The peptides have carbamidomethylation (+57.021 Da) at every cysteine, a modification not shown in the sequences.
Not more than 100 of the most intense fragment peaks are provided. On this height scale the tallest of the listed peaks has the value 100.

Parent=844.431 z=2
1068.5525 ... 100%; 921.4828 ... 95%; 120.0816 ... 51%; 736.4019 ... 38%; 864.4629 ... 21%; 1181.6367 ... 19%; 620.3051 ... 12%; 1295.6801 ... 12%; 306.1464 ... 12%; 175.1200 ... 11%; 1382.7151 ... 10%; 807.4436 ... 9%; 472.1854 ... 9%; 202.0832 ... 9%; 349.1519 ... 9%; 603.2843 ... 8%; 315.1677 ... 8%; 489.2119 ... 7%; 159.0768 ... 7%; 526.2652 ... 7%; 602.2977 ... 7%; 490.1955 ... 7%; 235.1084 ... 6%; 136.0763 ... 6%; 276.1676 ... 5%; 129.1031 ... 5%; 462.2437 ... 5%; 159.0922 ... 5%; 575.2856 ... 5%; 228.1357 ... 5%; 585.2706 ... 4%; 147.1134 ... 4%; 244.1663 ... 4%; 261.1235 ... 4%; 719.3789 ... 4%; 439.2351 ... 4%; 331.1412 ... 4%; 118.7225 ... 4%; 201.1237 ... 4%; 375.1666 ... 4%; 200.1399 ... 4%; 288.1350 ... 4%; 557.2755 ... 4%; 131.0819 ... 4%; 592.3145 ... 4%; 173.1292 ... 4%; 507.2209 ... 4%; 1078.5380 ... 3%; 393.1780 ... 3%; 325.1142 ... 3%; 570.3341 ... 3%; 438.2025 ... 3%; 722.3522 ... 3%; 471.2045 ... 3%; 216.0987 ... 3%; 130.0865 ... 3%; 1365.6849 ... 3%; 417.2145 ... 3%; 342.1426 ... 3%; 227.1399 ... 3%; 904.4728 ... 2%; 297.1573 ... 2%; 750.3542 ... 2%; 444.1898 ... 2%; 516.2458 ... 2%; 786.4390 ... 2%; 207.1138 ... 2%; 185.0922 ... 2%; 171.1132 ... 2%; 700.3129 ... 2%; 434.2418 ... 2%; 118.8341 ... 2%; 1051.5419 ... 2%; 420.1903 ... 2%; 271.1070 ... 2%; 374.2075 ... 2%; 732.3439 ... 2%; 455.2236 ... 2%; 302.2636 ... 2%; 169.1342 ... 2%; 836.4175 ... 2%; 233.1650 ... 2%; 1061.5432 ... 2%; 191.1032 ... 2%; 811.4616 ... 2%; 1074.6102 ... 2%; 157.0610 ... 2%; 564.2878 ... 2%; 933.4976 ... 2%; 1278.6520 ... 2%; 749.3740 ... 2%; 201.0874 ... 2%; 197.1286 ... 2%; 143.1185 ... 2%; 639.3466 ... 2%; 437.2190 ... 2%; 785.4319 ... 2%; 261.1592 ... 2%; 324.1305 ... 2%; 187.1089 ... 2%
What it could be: {"SAFSNLFGGAPLSYTR": "almost certain"}
Formula: C77H114N20O23 | Monoisotopic mass: 1686.8366 Da | Matched intensity: 78% | Bonds covered: 14 of 15 | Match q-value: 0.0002 | Residues whose order the peaks leave open: S1-A2
Peak identities: 175.1200: y1 +R | 276.1676: y2 +T | 439.2351: y3 +Y | 526.2652: y4 +S | 639.3466: y5 +L | 736.4019: y6 +P | 807.4436: y7 +A | 864.4629: y8 +G | 921.4828: y9 +G | 1068.5525: y10 +F | 1181.6367: y11 +L | 1295.6801: y12 +N | 1382.7151: y13 +S | 159.0768: b2 +SA | 306.1464: b3 +F | 393.1780: b4 +S | 507.2209: b5 +N | 620.3051: b6 +L | 719.3789: y6-NH3 | 1278.6520: y12-NH3 | 1365.6849: y13-NH3 | 288.1350: b3-H2O | 375.1666: b4-H2O | 489.2119: b5-H2O | 490.1955: b5-NH3 | 602.2977: b6-H2O | 603.2843: b6-NH3 | 750.3542: b7-NH3 | 131.0819: a2 | 592.3145: a6 | 173.1292: int LS-CO | 200.1399: int NL-CO | 201.1237: int LS | 202.0832: int SN | 207.1138: int FS-CO | 228.1357: int NL | 233.1650: int LF-CO | 235.1084: int FS | 261.1592: int LF | 297.1573: int SNL-H2O | 315.1677: int SNL | 331.1412: int FSN-H2O | 349.1519: int FSN | 420.1903: int AFSN | 120.0816: immonium F | 136.0763: immonium Y

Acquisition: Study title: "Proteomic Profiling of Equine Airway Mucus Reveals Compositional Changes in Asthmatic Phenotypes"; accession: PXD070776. Material from Equus caballus was analysed. Sample conditions: material: airway mucus from bronchoalveolar lavage fluid; extract: Alcian Blue precipitated mucus pellet, FASP tryptic digest. Proteolytic enzyme: trypsin. Acquired on Q Exactive HF with HCD.